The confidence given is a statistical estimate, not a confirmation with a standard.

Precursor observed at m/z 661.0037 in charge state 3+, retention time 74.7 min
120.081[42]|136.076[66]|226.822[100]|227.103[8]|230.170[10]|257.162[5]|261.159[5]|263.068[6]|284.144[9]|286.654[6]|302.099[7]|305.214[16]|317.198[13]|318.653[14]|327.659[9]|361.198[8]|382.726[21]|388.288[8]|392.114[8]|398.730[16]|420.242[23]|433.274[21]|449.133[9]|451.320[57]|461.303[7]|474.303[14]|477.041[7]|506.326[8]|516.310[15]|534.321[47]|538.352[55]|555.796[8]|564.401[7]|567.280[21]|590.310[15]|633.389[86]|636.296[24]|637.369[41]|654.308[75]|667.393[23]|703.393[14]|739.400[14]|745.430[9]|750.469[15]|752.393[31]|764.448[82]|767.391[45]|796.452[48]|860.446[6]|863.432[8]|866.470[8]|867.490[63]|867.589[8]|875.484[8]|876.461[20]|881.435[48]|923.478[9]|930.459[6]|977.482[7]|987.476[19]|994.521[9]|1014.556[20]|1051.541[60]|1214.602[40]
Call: [+304.2071]-DM[+15.9949]SLYGLEDYTVVR
Confidence in the match: secure
PTMs: a TMTpro tag on the N-terminus and oxidation on M2
Elemental formula: C81[13C]7H138N18[15N]2O29S
Intensity explained: 39%
Cleavages seen: 10 of 13
Measured neutral mass: 1979.989 Da
Residues whose order the peaks leave open: T11-R14
Peak assignments: {"654.308": "b3", "136.076": "Imm-Y", "1051.541": "y9", "881.435": "y7", "767.391": "b4", "637.369": "y5", "1214.602": "y10", "752.393": "y6", "636.296": "b3-H2O", "420.242": "b1", "567.280": "b2", "987.476": "b6", "305.214": "intact tag", "590.310": "b3-CH4SO", "474.303": "y4", "703.393": "b4-CH4SO", "739.400": "a4", "994.521": "y8", "923.478": "b6-CH4SO", "863.432": "y7-H2O", "930.459": "b5", "257.162": "y2-NH3"}
Likely also present: [+304.2071]-QTVYAFLGDGEM[+15.9949]DEPESK[+304.2071] (4+, m/z 660.83): y1 451.320, b2 534.321, y2 538.352, b3 633.389, y3 667.393, y4 764.448, b4 796.452, b5 867.490, b6 1014.556

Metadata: Protein cleavage by trypsin. Mass spectrometer used: Orbitrap Fusion Lumos.